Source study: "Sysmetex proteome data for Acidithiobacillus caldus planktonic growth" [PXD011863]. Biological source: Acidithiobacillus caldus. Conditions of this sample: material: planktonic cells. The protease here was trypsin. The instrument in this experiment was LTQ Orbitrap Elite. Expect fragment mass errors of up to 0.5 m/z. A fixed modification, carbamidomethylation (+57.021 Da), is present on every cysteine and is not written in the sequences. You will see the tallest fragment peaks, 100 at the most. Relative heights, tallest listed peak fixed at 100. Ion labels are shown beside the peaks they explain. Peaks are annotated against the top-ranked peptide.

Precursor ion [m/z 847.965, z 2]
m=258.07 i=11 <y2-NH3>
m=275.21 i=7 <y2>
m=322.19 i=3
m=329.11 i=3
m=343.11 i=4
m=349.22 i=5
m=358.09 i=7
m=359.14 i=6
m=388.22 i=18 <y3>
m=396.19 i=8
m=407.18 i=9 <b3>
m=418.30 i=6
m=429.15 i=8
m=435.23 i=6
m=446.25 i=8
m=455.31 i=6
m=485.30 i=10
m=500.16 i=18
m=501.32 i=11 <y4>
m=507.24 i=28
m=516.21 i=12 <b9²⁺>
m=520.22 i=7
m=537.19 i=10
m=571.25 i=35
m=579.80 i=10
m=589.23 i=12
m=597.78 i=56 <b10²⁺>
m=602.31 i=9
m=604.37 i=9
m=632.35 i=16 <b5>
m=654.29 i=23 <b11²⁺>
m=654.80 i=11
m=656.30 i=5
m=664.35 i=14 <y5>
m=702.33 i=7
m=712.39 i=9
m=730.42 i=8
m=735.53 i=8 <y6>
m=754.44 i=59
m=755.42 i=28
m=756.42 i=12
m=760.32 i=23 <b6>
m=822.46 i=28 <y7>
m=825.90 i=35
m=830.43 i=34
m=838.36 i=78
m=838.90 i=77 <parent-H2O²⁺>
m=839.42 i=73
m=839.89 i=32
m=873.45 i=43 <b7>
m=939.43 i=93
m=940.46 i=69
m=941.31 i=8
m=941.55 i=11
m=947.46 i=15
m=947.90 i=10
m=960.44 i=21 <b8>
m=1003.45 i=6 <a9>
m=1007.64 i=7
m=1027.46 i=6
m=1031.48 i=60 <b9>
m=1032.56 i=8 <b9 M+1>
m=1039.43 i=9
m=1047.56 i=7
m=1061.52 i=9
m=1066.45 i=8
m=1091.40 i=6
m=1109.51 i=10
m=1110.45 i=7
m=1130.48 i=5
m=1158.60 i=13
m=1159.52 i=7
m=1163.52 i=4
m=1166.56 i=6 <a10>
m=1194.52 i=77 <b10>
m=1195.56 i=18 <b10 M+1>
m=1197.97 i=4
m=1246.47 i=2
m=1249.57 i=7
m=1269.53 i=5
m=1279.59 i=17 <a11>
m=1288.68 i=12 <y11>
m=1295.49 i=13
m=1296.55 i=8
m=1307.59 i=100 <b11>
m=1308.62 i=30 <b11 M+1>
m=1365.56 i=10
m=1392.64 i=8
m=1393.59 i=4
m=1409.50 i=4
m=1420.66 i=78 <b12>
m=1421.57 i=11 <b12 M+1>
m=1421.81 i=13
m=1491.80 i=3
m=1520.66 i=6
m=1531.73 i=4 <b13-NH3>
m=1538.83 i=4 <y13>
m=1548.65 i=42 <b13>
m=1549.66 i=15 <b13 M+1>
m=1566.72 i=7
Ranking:
  RYSPQQISAYILQK (very high)
Theoretical neutral mass: 1693.9152 Da; Bonds covered: 11 of 13; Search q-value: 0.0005; Observed mass: 1693.915 Da; Order not fixed by the main ion series: Y2-S3, P4-Q5